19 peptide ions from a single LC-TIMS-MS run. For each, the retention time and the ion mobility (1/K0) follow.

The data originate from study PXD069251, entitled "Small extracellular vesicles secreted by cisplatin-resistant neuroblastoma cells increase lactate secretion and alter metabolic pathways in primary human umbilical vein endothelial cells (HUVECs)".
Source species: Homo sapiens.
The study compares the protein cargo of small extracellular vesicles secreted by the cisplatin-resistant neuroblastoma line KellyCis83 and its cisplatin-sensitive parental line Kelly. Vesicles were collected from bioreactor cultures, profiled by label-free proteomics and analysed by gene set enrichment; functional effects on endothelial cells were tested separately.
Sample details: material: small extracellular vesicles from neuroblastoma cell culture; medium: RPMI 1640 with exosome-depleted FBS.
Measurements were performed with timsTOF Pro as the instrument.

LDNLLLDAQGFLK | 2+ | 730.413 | 52.4 min | 1.008
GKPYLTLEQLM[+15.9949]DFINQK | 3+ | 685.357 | 47.2 min | 0.846
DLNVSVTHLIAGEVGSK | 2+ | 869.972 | 40.1 min | 1.098
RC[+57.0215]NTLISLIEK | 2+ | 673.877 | 31.8 min | 0.960
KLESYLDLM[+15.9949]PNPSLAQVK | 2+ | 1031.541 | 36.6 min | 1.176
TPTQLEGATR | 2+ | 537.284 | 12.6 min | 0.838
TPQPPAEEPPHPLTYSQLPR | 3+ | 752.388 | 28.4 min | 0.947
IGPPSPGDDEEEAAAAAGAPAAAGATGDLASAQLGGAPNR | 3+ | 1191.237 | 38.2 min | 1.381
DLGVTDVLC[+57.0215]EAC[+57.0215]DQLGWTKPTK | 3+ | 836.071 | 49.4 min | 1.016
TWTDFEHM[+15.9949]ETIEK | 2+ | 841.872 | 26.2 min | 1.079
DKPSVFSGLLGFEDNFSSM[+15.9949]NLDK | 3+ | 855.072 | 51.5 min | 0.935
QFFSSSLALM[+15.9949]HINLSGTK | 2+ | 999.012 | 39.4 min | 1.251
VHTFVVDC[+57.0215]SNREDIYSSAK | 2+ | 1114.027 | 22.1 min | 1.231
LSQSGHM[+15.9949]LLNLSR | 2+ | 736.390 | 21.1 min | 1.046
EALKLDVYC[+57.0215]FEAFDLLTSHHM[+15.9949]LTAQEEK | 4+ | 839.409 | 47.8 min | 1.020
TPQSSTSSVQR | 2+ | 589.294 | 9.2 min | 0.887
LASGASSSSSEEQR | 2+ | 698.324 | 8.0 min | 0.931
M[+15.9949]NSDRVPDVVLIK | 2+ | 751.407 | 28.0 min | 1.053
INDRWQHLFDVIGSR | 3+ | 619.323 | 39.5 min | 0.836